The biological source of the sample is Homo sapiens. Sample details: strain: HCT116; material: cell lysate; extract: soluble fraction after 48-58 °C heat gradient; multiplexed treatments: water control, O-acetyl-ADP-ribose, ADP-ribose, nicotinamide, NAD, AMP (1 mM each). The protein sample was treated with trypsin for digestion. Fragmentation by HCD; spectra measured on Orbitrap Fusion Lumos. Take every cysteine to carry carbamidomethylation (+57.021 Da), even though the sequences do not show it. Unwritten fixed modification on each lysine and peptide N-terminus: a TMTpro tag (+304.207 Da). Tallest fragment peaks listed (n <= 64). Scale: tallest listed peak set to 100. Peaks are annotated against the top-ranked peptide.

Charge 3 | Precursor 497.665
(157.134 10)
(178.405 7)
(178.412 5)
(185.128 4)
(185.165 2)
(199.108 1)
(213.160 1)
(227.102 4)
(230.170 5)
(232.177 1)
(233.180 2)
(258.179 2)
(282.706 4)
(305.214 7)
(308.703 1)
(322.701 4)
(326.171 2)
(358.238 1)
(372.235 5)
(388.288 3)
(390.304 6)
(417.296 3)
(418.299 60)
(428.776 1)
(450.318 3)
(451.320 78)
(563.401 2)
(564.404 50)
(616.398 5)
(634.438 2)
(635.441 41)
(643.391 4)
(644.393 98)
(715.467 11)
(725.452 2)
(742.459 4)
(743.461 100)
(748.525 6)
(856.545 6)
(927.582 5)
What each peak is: internal IA-CO at 157.13 | internal IA at 185.13 | internal VI-CO at 185.17 | internal PE-CO at 199.11 | internal VI at 213.16 | internal PE at 227.10 | y2(2+) at 282.71 | intact tag at 305.21 | internal PEV at 326.17 | a1 at 390.30 | b1 at 418.30 | y1 at 451.32 | y2 at 564.40 | a3 at 616.40 | y3 at 635.44 | b3 at 644.39 | a4 at 715.47 | b4-H2O at 725.45 | b4 at 743.46 | y4 at 748.53 | b5 at 856.55 | b6 at 927.58
Possible sequences: {"LPEVIALK": 0.99}
Modified residues: only the fixed ones
Monoisotopic mass: 1489.9729 Da
Share of listed intensity explained: 90%
From protein: Serine palmitoyltransferase 2 (SPTLC2, O15270)
Residues: 327-334
Measured neutral mass: 1489.973 Da